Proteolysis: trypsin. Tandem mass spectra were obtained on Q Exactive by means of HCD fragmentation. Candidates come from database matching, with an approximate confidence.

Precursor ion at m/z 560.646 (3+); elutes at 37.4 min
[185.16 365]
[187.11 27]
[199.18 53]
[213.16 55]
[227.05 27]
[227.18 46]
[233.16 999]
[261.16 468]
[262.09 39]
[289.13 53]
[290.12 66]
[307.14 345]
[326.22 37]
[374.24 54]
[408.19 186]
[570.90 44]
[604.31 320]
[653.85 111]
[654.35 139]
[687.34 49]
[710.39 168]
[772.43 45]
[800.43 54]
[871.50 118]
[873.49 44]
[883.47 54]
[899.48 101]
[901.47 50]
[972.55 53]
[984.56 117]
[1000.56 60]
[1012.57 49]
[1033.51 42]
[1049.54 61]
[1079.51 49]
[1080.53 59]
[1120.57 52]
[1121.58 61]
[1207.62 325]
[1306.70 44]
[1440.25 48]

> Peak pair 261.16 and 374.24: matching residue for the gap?
Gap 113.08: leucine or isoleucine (L/I), residue mass 113.08.

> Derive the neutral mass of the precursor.
1678.916 Da, found by subtracting 1.00728 from the m/z and multiplying the difference by 3.

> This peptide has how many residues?
The peptide is 15 residues long.

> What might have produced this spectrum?
- FLLVSAGDRVTITC[Carbamidomethyl]K (very high, 99%)

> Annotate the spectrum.
internal-LV-CO: 185.16
internal-VS: 187.11
internal-LL-CO: 199.18
internal-LV: 213.16
internal-LL: 227.18
a2+: 233.16
b2+: 261.16
internal-TC[Carbamidomethyl]: 262.09
y2-H2O+: 289.13
y2-NH3+: 290.12
y2+: 307.14
b3+: 374.24
y3+: 408.19
y11++: 604.31
y12++: 653.85
y12++ 13C: 654.35
y13++: 710.39
y9+: 1049.54
y10+: 1120.57
y11+: 1207.62
y12+: 1306.70

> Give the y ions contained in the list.
y2, y3, y9, y10, y11, y12 and y13.

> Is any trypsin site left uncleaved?
The chain stayed uncut after R9, which makes 1.

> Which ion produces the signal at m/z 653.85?
That peak, m/z 653.85, is y12++: the last 12 residues (VSAGDRVTITCK), charge 2+.

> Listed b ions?
b2 and b3.